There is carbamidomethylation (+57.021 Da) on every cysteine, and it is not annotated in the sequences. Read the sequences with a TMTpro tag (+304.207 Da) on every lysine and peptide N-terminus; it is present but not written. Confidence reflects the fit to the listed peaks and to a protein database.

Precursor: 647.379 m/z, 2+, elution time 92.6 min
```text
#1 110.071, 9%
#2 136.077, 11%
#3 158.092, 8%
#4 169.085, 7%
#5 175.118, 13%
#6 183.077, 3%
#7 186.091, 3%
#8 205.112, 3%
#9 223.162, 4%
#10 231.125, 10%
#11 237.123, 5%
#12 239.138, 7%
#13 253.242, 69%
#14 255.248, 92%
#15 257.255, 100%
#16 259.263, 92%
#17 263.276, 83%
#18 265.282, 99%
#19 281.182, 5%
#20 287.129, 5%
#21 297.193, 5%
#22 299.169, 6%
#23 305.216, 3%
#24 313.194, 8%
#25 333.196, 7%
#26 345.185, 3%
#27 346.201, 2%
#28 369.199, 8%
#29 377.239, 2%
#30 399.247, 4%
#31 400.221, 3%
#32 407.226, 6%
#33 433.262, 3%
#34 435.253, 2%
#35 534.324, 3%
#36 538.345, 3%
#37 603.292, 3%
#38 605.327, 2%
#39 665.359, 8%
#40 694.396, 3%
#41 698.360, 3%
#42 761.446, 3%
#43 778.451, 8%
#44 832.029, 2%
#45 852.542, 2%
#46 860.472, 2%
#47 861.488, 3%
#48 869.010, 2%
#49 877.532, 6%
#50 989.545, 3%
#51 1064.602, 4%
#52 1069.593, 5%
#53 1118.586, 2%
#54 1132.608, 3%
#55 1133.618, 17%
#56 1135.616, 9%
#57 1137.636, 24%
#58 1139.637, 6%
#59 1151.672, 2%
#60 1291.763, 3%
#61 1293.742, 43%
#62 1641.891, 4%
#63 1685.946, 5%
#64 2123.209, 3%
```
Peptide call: QTMLVLER
Match probability: 90%
Calculated monoisotopic mass: 1292.7447 Da; Matched intensity: 6%; Bond coverage: 5 of 7; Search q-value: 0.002; Neutral mass: 1292.743 Da; Order not fixed by the main ion series: V5-E7
Peak identities: y1-NH3 (158.092), y1 (175.118), cleaved tag (305.216), y3-NH3 (400.221), b2 (534.324), b3 (665.359), b4 (778.451), b5-NH3 (860.472), y7 (861.488)

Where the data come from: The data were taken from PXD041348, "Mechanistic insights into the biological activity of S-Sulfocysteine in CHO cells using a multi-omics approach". Sample source (organism): Cricetulus griseus. Protein cleavage by trypsin. MS used: timsTOF Pro.